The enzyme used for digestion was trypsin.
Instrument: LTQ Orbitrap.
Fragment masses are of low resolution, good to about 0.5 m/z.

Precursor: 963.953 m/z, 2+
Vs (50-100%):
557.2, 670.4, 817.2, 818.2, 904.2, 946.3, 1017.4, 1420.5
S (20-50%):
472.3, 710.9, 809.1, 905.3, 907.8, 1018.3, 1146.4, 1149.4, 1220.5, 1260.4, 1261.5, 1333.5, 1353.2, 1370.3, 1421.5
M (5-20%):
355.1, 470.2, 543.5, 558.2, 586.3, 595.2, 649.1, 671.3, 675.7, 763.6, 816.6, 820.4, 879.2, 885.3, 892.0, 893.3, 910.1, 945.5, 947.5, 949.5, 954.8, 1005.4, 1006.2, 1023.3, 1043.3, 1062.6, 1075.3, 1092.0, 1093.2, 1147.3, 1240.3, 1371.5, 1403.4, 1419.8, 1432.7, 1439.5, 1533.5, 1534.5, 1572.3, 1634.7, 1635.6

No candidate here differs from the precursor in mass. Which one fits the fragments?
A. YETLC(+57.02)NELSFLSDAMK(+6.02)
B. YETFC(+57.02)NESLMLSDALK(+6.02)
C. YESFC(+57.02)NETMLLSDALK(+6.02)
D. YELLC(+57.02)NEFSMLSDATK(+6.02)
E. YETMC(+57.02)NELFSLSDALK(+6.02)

It's A: YETLC(+57.02)NELSFLSDAMK(+6.02). b and y ions matched to peaks: 18 for A, 4 for B, 3 for C, 3 for D and 3 for E.

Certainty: near certain
Annotation: y3 = 355.1, y4 = 470.2, y5 = 557.2, y5 M+1 = 558.2, b5-H2O = 649.1, y6 = 670.4, y6 M+1 = 671.3, y12++ = 710.9, y7 = 817.2, b7-NH3 = 893.3, y8 = 904.2, y8 M+1 = 905.3, b7 = 910.1, precursor-H2O++ = 954.8, y9 = 1017.4, y9 M+1 = 1018.3, b8 = 1023.3, y10 = 1146.4, y10 M+1 = 1147.3, b10-NH3 = 1240.3, y11 = 1260.4, y11 M+1 = 1261.5, b11 = 1370.3, b11 M+1 = 1371.5, y12 = 1420.5, y12 M+1 = 1421.5, b12-H2O = 1439.5, y13 = 1533.5, y14 = 1634.7, y14 M+1 = 1635.6